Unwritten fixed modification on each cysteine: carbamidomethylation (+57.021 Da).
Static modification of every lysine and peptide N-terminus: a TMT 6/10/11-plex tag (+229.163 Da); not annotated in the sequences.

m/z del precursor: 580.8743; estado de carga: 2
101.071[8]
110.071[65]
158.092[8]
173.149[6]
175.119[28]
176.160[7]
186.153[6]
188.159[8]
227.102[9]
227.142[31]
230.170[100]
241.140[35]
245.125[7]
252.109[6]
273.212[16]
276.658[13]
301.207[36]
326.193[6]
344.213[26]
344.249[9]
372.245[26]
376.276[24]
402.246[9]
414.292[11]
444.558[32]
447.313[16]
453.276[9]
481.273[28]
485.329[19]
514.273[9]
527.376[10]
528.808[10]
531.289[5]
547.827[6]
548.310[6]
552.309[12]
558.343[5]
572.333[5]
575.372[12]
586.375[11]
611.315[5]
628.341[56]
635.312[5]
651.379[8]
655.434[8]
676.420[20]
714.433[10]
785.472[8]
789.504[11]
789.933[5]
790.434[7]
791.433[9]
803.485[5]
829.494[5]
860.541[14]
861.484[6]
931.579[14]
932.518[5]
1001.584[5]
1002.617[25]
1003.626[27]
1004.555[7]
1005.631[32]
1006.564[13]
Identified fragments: 101.071: imm(Q); 230.170: tag ion; 273.212: a1; 301.207: b1; 344.249: a2; 372.245: b2; 376.276: y1; 447.313: y2; 485.329: b3; 558.343: y3-NH3; 575.372: y3; 586.375: b4; 676.420: y4; 714.433: b5; 785.472: b6; 789.504: y5; 860.541: y6
Rank 1: AALTQAK
Estimated confidence: 99%
Could also be: none close
Chemical formula: C46[13C]8H95N11[15N]2O14; Matched intensity: 34%; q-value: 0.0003; Observed mass: 1159.734 Da; Residues the ladder does not order: none

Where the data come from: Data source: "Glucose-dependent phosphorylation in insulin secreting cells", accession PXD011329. Sample from Rattus norvegicus. The proteins had been digested by trypsin. Mass spectrometer used: LTQ Orbitrap Elite.